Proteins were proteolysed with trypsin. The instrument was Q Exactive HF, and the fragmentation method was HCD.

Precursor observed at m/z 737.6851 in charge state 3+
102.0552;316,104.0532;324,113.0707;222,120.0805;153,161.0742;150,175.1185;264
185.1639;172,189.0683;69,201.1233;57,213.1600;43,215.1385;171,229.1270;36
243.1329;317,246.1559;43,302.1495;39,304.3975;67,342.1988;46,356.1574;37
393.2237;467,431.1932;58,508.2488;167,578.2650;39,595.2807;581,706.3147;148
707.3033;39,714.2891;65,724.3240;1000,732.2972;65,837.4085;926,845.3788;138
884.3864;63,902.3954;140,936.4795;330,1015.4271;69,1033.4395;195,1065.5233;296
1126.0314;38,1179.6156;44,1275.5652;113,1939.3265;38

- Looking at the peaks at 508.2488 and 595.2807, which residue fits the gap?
  Difference 87.0319, in line with serine (S) (residue mass 87.0320).

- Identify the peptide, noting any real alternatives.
  GMGGESGGVIGMLEVIESDFAR
Reliability: 0.99
Other candidates: none found

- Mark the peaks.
  102.0552 (imm(E)) | 104.0532 (imm(M)) | 120.0805 (imm(F)) | 161.0742 (a2) | 175.1185 (y1) | 185.1639 (internal VI-28) | 189.0683 (b2) | 213.1600 (internal VI) | 215.1385 (internal LE-28) | 229.1270 (y2-17) | 243.1329 (internal LE) | 246.1559 (y2) | 342.1988 (internal LEV) | 393.2237 (y3) | 431.1932 (internal GMLE) | 508.2488 (y4) | 595.2807 (y5) | 706.3147 (y6-18) | 707.3033 (y6-17) | 714.2891 (b9-18) | 724.3240 (y6) | 732.2972 (b9) | 837.4085 (y7) | 845.3788 (b10) | 884.3864 (b11-18) | 902.3954 (b11) | 936.4795 (y8) | 1015.4271 (b12-18) | 1033.4395 (b12) | 1065.5233 (y9) | 1275.5652 (b14)